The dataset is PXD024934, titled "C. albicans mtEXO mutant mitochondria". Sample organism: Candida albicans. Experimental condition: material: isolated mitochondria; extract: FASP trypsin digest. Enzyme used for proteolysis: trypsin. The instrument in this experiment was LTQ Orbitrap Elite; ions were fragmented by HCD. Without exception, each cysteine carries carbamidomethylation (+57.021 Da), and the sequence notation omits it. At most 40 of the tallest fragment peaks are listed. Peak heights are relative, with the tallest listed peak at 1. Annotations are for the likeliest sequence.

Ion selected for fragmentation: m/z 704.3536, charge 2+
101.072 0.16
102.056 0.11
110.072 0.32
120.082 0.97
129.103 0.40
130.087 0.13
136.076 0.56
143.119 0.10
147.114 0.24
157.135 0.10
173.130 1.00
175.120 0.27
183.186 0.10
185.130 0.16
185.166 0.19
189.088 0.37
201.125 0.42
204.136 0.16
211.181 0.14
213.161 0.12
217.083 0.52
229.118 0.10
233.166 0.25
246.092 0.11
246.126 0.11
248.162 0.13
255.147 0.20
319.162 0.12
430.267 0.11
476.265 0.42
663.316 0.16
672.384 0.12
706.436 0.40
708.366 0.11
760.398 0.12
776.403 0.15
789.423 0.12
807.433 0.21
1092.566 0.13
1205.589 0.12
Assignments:
147.114	y_1 +K
248.162	y_2 +T
708.366	y_6
807.433	y_7 +V
1092.566	y_10 +DGI
217.083	b_2 +SE
129.103	y_1-H2O
130.087	y_1-NH3
789.423	y_7-H2O
189.088	a_2
102.056	immonium E
Best candidate: SEVDGIVESMITK
Certainty: 0.90
Other contenders: none
Chemical formula: C59H102N14O23S
Theoretical neutral mass: 1406.6963 Da
Precursor mass error: -2.6 ppm
Intensity explained: 25%
Bond coverage: 6 of 12
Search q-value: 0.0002
Protein: ATP-dependent RNA helicase MRH4, mitochondrial (MRH4, Q59S59)
Position in protein: 424-436
Precursor neutral mass: 1406.693 Da
Order taken from the database: S1-E2, D4-I6, E8-I11
Probable second peptide in the scan: SLSDGGLLCALDGK/2 at m/z 703.36, with b_2 201.125, y_2 204.136, y_3 319.162, y_6 663.316, y_7 776.403, y_12 1205.589